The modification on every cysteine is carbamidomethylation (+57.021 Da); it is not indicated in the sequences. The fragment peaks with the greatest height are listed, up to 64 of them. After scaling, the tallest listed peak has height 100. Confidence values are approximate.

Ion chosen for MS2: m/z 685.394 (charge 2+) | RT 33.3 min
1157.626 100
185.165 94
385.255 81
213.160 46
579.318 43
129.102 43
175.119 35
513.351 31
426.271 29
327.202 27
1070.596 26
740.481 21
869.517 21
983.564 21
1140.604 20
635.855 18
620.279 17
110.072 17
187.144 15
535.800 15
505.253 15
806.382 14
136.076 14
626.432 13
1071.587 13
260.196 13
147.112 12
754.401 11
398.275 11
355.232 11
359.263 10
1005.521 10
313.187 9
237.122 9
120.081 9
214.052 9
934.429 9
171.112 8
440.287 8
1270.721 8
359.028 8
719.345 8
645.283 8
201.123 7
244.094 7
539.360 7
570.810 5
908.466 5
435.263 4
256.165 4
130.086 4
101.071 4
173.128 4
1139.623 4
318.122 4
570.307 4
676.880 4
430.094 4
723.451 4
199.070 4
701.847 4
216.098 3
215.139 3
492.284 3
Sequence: VLSSNENLKPLR
Match probability: 0.99
PTMs: none; Elemental formula: C59H104N18O19; Calculated mass: 1368.7725 Da; Intensity explained: 61%; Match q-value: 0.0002; Protein: SAM-dependent MTase RsmB/NOP-type domain-containing protein (DPMN_169396, A0A9D4IC68); Position in protein: 132-143; Protein's organism: Dreissena polymorpha; Residues whose order the peaks leave open: P10-L11
Fragment ions: 173.128: int. LS-CO, 175.119: y1, 185.165: a2, 201.123: int. LS, 213.160: b2, 216.098: int. NE-CO, 244.094: int. NE, 385.255: y3, 435.263: y7(2+), 492.284: y8(2+), 513.351: y4, 535.800: y9(2+), 570.307: y10-H2O(2+), 570.810: y10-H2O(2+)+i, 579.318: y10(2+), 626.432: y5, 635.855: y11(2+), 676.880: prec-NH3(2+), 723.451: y6-NH3, 740.481: y6, 869.517: y7, 983.564: y8, 1070.596: y9, 1139.623: y10-H2O, 1140.604: y10-NH3, 1157.626: y10, 1270.721: y11

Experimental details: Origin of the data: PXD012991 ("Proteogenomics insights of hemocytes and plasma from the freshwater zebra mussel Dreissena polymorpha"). Source organism: Dreissena polymorpha. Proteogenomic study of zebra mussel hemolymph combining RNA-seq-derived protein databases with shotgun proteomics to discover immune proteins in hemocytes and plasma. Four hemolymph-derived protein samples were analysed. The protease used was trypsin. MS used: Q Exactive.